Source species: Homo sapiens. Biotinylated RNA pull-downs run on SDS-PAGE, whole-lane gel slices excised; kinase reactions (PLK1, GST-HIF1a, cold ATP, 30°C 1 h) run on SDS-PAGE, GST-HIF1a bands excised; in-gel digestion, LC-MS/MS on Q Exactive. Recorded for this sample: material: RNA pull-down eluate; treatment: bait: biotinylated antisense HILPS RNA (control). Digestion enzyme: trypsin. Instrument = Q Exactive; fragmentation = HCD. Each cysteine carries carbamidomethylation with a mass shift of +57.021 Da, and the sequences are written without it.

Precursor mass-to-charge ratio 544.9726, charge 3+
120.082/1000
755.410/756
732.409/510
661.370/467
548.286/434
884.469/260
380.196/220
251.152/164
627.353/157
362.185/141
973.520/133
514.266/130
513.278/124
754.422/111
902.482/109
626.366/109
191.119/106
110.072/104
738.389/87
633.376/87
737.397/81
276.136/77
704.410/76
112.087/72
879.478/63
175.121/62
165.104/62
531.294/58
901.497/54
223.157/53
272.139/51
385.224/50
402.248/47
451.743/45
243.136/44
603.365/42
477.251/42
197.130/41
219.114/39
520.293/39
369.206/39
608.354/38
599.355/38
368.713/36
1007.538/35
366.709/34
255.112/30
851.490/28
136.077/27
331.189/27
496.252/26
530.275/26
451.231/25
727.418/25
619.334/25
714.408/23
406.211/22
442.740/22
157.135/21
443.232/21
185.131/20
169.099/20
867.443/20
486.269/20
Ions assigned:
- 175.12: y1
- 402.25: y3
- 513.28: y4
- 626.37: y5
- 754.42: y6
- 901.50: y7
- 627.35: y11++
- 251.15: b2
- 380.20: b3
- 477.25: b4
- 548.29: b5
- 661.37: b6
- 331.19: b6++
- 732.41: b7
- 366.71: b7++
- 879.48: b8
- 1007.54: b9
- 272.14: y2-NH3
- 385.22: y3-NH3
- 496.25: y4-NH3
- 608.35: y5-H2O
- 737.40: y6-NH3
- 368.71: y6-H2O++
- 369.21: y6-NH3++
- 884.47: y7-NH3
- 442.74: y7-NH3++
- 362.19: b3-H2O
- 530.28: b5-H2O
- 223.16: a2
- 520.29: a5
- 633.38: a6
- 704.41: a7
- 157.14: int(AL-CO)
- 169.10: int(PA)
- 185.13: int(AL)
- 191.12: int(AF-CO)
- 219.11: int(AF)
- 243.14: int(LE)
- 276.14: int(FQ)
- 110.07: immonium H
- 112.09: immonium R-NH3
- 120.08: immonium F
Candidate sequences:
1. HLEPALAFQLE[Dehydrated]LNR (confidence 85%)
PTMs: dehydration on E11
Formula: C75H117N21O20
Calculated monoisotopic mass: 1631.8784 Da
Error: +10.8 ppm
Intensity explained: 75%
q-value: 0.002
Observed mass: 1631.896 Da
Stretches of unproven order: H1-L2, L12-N13